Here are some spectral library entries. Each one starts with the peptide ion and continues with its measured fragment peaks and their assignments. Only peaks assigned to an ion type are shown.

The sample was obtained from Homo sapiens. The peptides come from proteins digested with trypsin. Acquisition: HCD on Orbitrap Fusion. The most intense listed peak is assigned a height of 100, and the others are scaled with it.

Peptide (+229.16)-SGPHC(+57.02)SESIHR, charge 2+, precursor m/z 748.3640
110.071	65	immonium H
112.087	17	immonium R-NH3
157.108	8	y1-H2O
158.092	13	y1-NH3
175.119	100	y1
230.170	77	intact tag
289.207	18	a1
295.151	26	y2-NH3
312.177	15	y2
317.202	26	b1
346.228	9	a2
374.223	22	b2
512.293	19	y4
527.234	13	b8-H2O++
536.239	14	b8++
580.339	13	a4
608.334	16	b4
728.368	11	y6
739.361	12	parent-H2O++
739.853	9	parent-NH3++
888.397	16	y7
984.439	10	b7
1043.478	7	a8
1071.471	15	b8
1122.508	12	y9
1156.559	11	a9
1179.530	11	y10
1184.557	10	b9
Certainty: 99%